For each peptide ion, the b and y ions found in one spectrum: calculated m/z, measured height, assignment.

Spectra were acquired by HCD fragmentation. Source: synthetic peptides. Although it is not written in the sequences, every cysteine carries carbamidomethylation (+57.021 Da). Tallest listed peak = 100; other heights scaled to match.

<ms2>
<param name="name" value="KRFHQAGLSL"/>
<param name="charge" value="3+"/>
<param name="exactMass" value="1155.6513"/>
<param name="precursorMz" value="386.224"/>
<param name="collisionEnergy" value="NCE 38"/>
<mass_to_charge>110.071 132.102 219.134 285.169 285.203 349.198 384.717 413.228 432.272 469.770 569.331 697.389 768.426 825.448</mass_to_charge>
<y>45 100 29 34 7 22 14 35 3 4 29 20 5 27</y>
<ann>"H immonium" "y1" "y2" "b4++" "b2" "b5++" "b6++" "b7++" "b3" "b8++" "b4" "b5" "b6" "b7"</ann>
</ms2>

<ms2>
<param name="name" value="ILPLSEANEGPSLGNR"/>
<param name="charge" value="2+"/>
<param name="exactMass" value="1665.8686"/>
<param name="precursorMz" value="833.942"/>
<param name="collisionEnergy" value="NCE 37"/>
<mass_to_charge>175.119 227.175 324.228 346.183 459.267 546.299 643.352 700.374 720.857 829.416 943.459 1014.496 1143.539 1230.571 1343.655 1440.708</mass_to_charge>
<y>23 17 8 19 6 5 29 90 8 32 38 55 25 100 21 35</y>
<ann>"y1" "b2" "b3" "y3" "y4" "y5" "y6" "y7" "y14++" "y8" "y9" "y10" "y11" "y12" "y13" "y14"</ann>
</ms2>

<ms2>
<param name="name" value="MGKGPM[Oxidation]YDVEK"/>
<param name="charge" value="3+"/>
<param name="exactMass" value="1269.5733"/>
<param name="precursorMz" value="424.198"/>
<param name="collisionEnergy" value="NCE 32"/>
<mass_to_charge>147.113 276.155 375.224 449.205 477.715 490.251 541.763 570.274 653.314 896.364 897.402 954.424</mass_to_charge>
<y>96 42 44 25 20 37 19 100 47 6 20 72</y>
<ann>"y1" "y2" "y3" "y7++" "y8++" "y4" "y9++" "y10++" "y5" "b8" "y7" "y8"</ann>
</ms2>

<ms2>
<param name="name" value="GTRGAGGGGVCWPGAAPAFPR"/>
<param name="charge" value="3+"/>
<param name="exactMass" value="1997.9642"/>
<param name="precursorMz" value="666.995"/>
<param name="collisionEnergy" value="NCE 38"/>
<mass_to_charge>158.092 159.076 175.119 272.172 294.169 419.240 442.243 490.277 587.330 658.367 671.309 671.322 729.404 770.390 786.426 883.478 930.421 1069.558 1116.500</mass_to_charge>
<y>6 7 25 20 5 5 10 5 54 18 27 27 14 24 38 100 21 5 6</y>
<ann>"b3++" "b2" "y1" "y2" "y5++" "y3" "y9++" "y4" "y5" "y6" "b15++" "b9" "y7" "b10" "y8" "y9" "b11" "y10" "b12"</ann>
</ms2>

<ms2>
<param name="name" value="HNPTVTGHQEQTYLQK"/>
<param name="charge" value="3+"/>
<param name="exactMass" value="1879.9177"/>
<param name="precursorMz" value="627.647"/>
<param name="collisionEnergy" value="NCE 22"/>
<mass_to_charge>147.113 252.109 275.171 388.255 422.707 486.736 519.267 551.257 587.796 615.286 616.307 652.366 665.810 666.831 707.347 747.342 766.889 780.425 803.884 815.415 844.406 867.913 872.437 909.468 1037.526 1332.654</mass_to_charge>
<y>4 60 3 2 7 10 3 5 2 3 4 1 5 3 2 7 2 4 7 100 3 6 26 6 4 1</y>
<ann>"y1" "b2" "y2" "y3" "b8++" "b9++" "y8++" "b10++" "y9++" "b11++" "y10++" "y5" "b12++" "y11++" "b7" "b13++" "y13++" "y6" "b14++" "y14++" "b8" "b15++" "y15++" "y7" "y8" "y11"</ann>
</ms2>